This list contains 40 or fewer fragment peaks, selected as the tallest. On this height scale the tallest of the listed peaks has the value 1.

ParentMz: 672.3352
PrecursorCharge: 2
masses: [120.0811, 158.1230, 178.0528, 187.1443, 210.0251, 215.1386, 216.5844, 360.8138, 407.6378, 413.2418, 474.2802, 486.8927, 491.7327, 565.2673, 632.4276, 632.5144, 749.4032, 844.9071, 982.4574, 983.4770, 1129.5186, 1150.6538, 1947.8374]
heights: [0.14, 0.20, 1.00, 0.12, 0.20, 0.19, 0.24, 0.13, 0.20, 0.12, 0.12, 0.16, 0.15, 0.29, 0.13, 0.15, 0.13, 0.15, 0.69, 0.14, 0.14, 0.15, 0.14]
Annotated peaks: 982.4574 = y8; 491.7327 = y8^2; 1129.5186 = y9; 565.2673 = y9^2; 215.1386 = b2; 187.1443 = a2; 120.0811 = F immonium
Leading candidate: TLFPFEAEAYR, low
Precursor neutral mass: 1342.656 Da

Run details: organism=Homo sapiens. Sample details: strain: HEK293; material: nuclear extract; extract: biotinylated RNA oligonucleotide pull-down. The sample was digested using trypsin. Tandem mass spectra were obtained on Q Exactive. Processing: isotope clusters collapsed and converted to charge 1; other peaks left as measured.